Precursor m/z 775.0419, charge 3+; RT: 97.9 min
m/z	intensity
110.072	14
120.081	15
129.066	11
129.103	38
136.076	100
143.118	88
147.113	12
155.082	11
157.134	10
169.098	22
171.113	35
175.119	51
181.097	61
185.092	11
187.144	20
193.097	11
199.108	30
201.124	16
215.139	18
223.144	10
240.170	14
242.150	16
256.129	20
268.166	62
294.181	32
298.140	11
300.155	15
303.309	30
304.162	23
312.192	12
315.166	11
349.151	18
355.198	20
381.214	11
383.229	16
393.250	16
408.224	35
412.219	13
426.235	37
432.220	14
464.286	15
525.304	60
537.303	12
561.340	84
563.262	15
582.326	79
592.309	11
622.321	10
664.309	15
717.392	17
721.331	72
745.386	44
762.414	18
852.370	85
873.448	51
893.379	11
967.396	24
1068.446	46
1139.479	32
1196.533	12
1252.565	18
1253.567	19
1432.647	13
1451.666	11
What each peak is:
175.119 → y1 +R
304.162 → y2 +E
432.220 → y3 +Q
563.262 → y4 +M
664.309 → y5 +T
721.331 → y6 +G
852.370 → y7 +M
967.396 → y8 +D
1068.446 → y9 +T
1139.479 → y10 +A
1252.565 → y11 +L
171.113 → b1 +[Carbamidomethyl]-I
268.166 → b2 +P
355.198 → b3 +S
426.235 → b4 +A
525.304 → b5 +V
582.326 → b6 +G
745.386 → b7 +Y
873.448 → b8 +Q
1432.647 → y13-H2O
408.224 → b4-H2O
143.118 → a1
240.170 → a2
717.392 → a7
181.097 → int. PT-H2O
185.092 → int. PS
187.144 → int. TL-CO
199.108 → int. PT
215.139 → int. TL
256.129 → int. PSA
294.181 → int. PTL-H2O
312.192 → int. PTL
315.166 → int. SAVG
349.151 → int. GYQ
383.229 → int. PTLA
412.219 → int. PSAVG
136.076 → Imm-Y
1253.567 → y11+i
Candidate sequences:
#1 [Carbamidomethyl]-IPSAVGYQPTLATDMGTMQER (prob. 90%)
PTMs: carbamidomethylation on the N-terminus | Mass error: +2.3 ppm | Intensity explained: 75% | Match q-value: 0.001 | Organism: Mus musculus | Order not shown by the fragments: P9-T10

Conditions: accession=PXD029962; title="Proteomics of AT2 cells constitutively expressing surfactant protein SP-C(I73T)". In terms of species, the sample is from Mus musculus. Proteomic comparison of isolated lung alveolar type 2 cells from postnatal day 21 mice. Mice carry the surfactant protein C I73T knock-in mutation, with or without AT2-specific Emc3 deletion, and are compared with controls. The aim is to see how Emc3 loss changes the proteome altered by the mutation. Experimental condition: strain: C57BL/6J; material: isolated lung alveolar type 2 cells; genotype: Sftpc I73T knock-in with Emc3 deletion in AT2 cells (I73T/CreERT;Emc3 flox/flox). Protease: trypsin. Fragment spectra were generated by HCD and measured on Q Exactive HF.